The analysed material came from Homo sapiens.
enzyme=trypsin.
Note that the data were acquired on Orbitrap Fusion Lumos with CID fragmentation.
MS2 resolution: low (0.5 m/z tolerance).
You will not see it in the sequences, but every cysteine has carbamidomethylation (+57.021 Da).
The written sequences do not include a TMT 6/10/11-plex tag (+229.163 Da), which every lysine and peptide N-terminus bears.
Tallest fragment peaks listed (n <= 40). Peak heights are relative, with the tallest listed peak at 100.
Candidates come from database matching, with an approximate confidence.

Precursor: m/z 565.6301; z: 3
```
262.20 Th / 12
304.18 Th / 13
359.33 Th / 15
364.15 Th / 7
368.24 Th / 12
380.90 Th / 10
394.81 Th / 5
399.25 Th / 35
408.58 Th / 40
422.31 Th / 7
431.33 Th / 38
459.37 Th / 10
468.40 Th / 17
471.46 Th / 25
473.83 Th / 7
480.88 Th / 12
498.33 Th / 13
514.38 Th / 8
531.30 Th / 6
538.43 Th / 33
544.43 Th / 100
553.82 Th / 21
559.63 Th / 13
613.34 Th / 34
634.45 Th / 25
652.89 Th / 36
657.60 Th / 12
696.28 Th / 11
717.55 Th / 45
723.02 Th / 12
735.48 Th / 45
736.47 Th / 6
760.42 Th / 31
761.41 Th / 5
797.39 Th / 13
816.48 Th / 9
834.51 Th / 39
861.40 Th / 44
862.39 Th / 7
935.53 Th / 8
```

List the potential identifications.
QLYTVTM(+15.99)DVHSR (0.99)

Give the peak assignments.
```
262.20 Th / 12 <y2>
304.18 Th / 13 <?>
359.33 Th / 15 <?>
364.15 Th / 7 <?>
368.24 Th / 12 <b4(2+)>
380.90 Th / 10 <y6(2+)>
394.81 Th / 5 <?>
399.25 Th / 35 <y3>
408.58 Th / 40 <?>
422.31 Th / 7 <y7-18(2+)>
431.33 Th / 38 <y7(2+)>
459.37 Th / 10 <b6-18(2+)>
468.40 Th / 17 <b6(2+)>
471.46 Th / 25 <b2>
473.83 Th / 7 <?>
480.88 Th / 12 <y8(2+)>
498.33 Th / 13 <y4>
514.38 Th / 8 <?>
531.30 Th / 6 <y9(2+)>
538.43 Th / 33 <?>
544.43 Th / 100 <?>
553.82 Th / 21 <?>
559.63 Th / 13 <prec-18(3+)>
613.34 Th / 34 <y5>
634.45 Th / 25 <b3>
652.89 Th / 36 <?>
657.60 Th / 12 <?>
696.28 Th / 11 <?>
717.55 Th / 45 <b10(2+)>
723.02 Th / 12 <?>
735.48 Th / 45 <b4>
736.47 Th / 6 <b4 iso1>
760.42 Th / 31 <y6>
761.41 Th / 5 <y6 iso1>
797.39 Th / 13 <?>
816.48 Th / 9 <b5-18>
834.51 Th / 39 <b5>
861.40 Th / 44 <y7>
862.39 Th / 7 <y7 iso1>
935.53 Th / 8 <b6>
```

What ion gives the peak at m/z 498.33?
The ion y4 gives the peak at m/z 498.33; it corresponds to the last 4 residues (VHSR), charge 1+.

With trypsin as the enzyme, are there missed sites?
Zero missed sites.